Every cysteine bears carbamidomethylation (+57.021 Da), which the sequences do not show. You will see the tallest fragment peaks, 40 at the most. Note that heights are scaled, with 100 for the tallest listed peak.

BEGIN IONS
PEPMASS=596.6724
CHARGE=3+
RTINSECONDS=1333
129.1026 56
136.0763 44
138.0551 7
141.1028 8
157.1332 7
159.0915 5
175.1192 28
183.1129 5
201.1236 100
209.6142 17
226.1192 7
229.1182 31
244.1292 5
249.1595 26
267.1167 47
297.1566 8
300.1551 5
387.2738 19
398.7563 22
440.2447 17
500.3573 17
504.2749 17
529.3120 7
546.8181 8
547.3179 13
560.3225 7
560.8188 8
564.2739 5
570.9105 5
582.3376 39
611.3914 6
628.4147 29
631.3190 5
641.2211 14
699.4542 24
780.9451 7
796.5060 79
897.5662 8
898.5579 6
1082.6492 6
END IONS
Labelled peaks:
175.12 y1+
387.27 y3+
500.36 y4+
628.41 y5+
699.45 y6+
796.51 y7+
398.76 y7++
897.57 y8+
229.12 b2+
300.16 b3+
611.39 y5-NH3+
201.12 a2+
244.13 int(DK)
297.16 int(PAQ)
136.08 immonium Y
Interpretation: DLADKYGKTPAQIVIR, 0.99
Mods: none
Molecular formula: C80H134N22O24
Precursor error: +0.7 ppm
Share of listed intensity explained: 55%
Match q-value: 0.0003

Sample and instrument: Digested with trypsin. MS2 spectra: HCD, acquired on Q Exactive.